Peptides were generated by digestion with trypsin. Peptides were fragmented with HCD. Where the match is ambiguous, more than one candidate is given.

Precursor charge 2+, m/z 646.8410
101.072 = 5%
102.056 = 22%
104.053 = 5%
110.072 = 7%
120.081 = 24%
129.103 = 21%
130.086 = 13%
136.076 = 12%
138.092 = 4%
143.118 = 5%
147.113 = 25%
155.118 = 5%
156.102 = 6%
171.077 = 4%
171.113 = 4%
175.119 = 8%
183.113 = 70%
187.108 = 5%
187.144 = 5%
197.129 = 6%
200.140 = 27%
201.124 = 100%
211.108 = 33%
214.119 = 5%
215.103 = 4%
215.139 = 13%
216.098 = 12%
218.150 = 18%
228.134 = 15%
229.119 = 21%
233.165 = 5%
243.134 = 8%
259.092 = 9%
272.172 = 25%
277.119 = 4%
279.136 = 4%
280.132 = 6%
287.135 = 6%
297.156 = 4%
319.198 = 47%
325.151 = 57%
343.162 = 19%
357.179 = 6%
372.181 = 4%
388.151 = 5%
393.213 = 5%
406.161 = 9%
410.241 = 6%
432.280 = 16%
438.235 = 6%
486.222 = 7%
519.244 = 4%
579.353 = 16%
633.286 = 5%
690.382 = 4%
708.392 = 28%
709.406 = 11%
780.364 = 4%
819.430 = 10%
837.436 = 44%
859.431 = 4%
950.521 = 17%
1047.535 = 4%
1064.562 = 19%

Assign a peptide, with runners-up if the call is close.
EVNLEEFITAK
Conf.: 0.99

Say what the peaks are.
201.124 -> a2, 325.151 -> b3-18, 319.198 -> y3, 837.436 -> y7, 211.108 -> b2-18, 708.392 -> y6, 200.140 -> y2-18, 147.113 -> y1, 120.081 -> F immonium, 102.056 -> a1, 229.119 -> b2, 129.103 -> y1-18, 343.162 -> b3, 1064.562 -> y9, 218.150 -> y2, 950.521 -> y8, 579.353 -> y5, 432.280 -> y4, 228.134 -> NL internal, 215.139 -> IT internal, 130.086 -> y1-17, 819.430 -> y7-18, 259.092 -> EE internal, 406.161 -> EEF internal, 243.134 -> LE internal, 486.222 -> NLEE internal, 357.179 -> NLE internal, 438.235 -> b4-18, 197.129 -> IT-18 internal, 187.144 -> IT-28 internal, 388.151 -> EEF-18 internal, 214.119 -> VN internal, 277.119 -> EF internal, 690.382 -> y6-18, 519.244 -> LEEF internal, 1047.535 -> y9-17